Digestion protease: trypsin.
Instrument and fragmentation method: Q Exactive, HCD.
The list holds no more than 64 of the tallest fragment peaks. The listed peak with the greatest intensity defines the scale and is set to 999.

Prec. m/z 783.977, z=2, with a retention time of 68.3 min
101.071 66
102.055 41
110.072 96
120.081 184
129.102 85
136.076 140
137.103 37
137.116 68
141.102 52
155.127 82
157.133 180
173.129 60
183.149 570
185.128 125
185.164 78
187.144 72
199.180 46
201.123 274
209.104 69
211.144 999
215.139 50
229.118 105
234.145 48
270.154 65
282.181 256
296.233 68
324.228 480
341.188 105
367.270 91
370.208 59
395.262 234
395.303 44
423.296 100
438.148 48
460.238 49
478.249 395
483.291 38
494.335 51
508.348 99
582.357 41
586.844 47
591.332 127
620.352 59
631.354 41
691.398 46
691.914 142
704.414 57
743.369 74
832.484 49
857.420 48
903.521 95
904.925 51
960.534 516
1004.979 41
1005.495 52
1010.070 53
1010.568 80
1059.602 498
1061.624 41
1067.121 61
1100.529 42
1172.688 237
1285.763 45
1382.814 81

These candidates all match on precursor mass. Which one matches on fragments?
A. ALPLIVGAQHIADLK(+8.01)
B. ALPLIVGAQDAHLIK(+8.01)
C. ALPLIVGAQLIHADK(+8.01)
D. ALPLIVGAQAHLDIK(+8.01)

C; ALPLIVGAQLIHADK(+8.01).

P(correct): 99%
Ion assignments: imm(Q) 101.071 | imm(H) 110.072 | y1-H2O 137.116 | y1 155.127 | a2 157.133 | internal LP-CO 183.149 | b2 185.128 | internal HA 209.104 | internal LP 211.144 | y2 270.154 | b3 282.181 | internal LPL 324.228 | y3 341.188 | a4 367.270 | internal GAQL 370.208 | b4 395.262 | internal PLIV 423.296 | y4-H2O 460.238 | y4 478.249 | b5 508.348 | y11++ 586.844 | y5 591.332 | y13++ 691.914 | y6 704.414 | y7 832.484 | y8 903.521 | y9 960.534 | y10 1059.602 | y11 1172.688 | y12 1285.763 | y13 1382.814